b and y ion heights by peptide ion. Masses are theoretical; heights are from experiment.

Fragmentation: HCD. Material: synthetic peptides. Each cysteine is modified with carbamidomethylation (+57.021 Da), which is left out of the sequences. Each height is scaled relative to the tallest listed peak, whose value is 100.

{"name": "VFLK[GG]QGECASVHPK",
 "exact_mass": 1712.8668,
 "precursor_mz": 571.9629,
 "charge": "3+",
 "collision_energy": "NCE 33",
 "ms2": [[147.113, 15.0, "y1+"], [244.166, 100.0, "y2+"], [247.144, 85.0, "b2+"], [284.166, 2.0, "y5++"], [360.228, 4.0, "b3+"], [381.224, 38.0, "y3+"], [399.700, 11.0, "y7++"], [464.221, 2.0, "y8++"], [480.293, 13.0, "y4+"], [492.732, 4.0, "y9++"], [556.761, 7.0, "y10++"], [567.325, 52.0, "y5+"], [602.366, 6.0, "b4+"], [638.362, 52.0, "y6+"], [677.830, 63.0, "y11++"], [730.425, 4.0, "b5+"], [734.372, 55.0, "y12++"], [735.862, 4.0, "b12++"], [798.393, 55.0, "y7+"], [807.906, 22.0, "y13++"], [916.489, 5.0, "b7+"], [927.435, 13.0, "y8+"], [984.457, 72.0, "y9+"], [1112.515, 51.0, "y10+"], [1354.653, 4.0, "y11+"]]}

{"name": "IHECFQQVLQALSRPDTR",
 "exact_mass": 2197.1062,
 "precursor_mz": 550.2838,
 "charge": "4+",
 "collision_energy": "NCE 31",
 "ms2": [[175.119, 4.0, "y1+"], [251.150, 8.0, "b2+"], [270.615, 1.0, "b4++"], [276.167, 78.0, "y2+"], [344.150, 3.0, "b5++"], [366.193, 3.0, "y6++"], [380.193, 7.0, "b3+"], [386.219, 2.0, "y10+++"], [408.179, 17.0, "b6++"], [422.735, 7.0, "y7++"], [458.254, 23.0, "y8++"], [472.208, 12.0, "b7++"], [488.246, 3.0, "y4+"], [521.742, 4.0, "b8++"], [522.283, 53.0, "y9++"], [540.224, 20.0, "b4+"], [578.825, 100.0, "y10++"], [628.359, 50.0, "y11++"], [687.292, 19.0, "b5+"], [692.389, 44.0, "y12++"], [731.379, 1.0, "y6+"], [756.418, 5.0, "y13++"], [815.350, 14.0, "b6+"], [943.409, 16.0, "b7+"], [1042.477, 4.0, "b8+"]]}

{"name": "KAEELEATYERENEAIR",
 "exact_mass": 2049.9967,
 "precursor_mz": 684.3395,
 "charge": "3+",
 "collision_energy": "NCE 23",
 "ms2": [[175.119, 6.0, "y1+"], [200.139, 13.0, "b2+"], [329.182, 6.0, "b3+"], [359.240, 5.0, "y3+"], [444.238, 7.0, "y7++"], [458.225, 6.0, "b4+"], [571.309, 5.0, "b5+"], [640.815, 5.0, "y10++"], [676.334, 28.0, "y11++"], [700.351, 7.0, "b6+"], [731.368, 2.0, "y6+"], [740.855, 21.0, "y12++"], [797.397, 27.0, "y13++"], [846.889, 6.0, "b14++"], [861.918, 20.0, "y14++"], [882.408, 2.0, "b15++"], [926.440, 49.0, "y15++"], [938.950, 5.0, "b16++"], [961.958, 100.0, "y16++"]]}